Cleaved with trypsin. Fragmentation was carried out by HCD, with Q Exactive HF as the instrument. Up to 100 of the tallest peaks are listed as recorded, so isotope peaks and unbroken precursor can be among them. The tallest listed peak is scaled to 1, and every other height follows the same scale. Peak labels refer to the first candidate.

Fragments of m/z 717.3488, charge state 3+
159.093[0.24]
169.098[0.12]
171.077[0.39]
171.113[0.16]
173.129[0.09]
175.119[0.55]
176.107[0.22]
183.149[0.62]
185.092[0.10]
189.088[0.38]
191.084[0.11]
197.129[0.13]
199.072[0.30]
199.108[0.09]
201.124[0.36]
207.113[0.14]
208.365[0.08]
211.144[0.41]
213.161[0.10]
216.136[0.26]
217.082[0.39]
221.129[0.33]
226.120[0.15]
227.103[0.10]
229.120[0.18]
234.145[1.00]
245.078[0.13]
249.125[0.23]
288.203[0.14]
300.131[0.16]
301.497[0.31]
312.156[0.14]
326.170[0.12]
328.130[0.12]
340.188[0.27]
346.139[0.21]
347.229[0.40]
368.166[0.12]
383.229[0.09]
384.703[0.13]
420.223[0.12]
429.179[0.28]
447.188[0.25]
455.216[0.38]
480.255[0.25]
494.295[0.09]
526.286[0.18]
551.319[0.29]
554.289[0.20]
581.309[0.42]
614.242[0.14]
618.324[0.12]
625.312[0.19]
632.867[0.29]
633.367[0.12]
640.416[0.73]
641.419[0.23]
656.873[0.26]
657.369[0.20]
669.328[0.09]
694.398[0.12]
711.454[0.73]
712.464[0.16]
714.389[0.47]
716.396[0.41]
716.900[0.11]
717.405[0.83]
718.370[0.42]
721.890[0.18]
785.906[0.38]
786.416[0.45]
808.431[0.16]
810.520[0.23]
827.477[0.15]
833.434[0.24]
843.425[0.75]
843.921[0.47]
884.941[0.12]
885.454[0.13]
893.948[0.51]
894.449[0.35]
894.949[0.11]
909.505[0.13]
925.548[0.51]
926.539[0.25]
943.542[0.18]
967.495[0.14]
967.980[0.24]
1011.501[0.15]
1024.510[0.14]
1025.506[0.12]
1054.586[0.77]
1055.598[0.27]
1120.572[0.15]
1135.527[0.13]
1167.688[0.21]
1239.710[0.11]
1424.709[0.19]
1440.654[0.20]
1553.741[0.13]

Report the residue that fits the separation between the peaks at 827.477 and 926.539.
It works out to 99.062, which fits valine (V) (residue mass 99.068).

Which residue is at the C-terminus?
Lysine, written K.

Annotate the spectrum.
234.145  y2 +SK
347.229  y3 +L
494.295  y4 +F
551.319  y5 +G
714.389  y6 +Y
827.477  y7 +L
926.539  y8 +V
656.873  y11^2 +TER
785.906  y13^2 +EE
843.425  y14^2 +D
893.948  y15^2 +T
967.495  y16^2 +F
217.082  b2 +ES
216.136  y2-H2O
909.505  y8-NH3
884.941  y15-H2O^2
199.072  b2-H2O
346.139  b3-H2O
447.188  b4-H2O
189.088  a2
657.369  y11^2 isotope
843.921  y14^2 isotope
894.449  y15^2 isotope
894.949  y15^2 2nd isotope

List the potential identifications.
ESFTDEETERVLYGFLSK, very strong, 99%
Probable second peptide in the scan: GLPLEDVAPAALLR, charge 2, m/z 717.92; its peaks: b2 171.113, y1 175.119, y2 288.203, y6 640.416, y7 711.454, y8 810.520, y9 925.548, y10 1054.586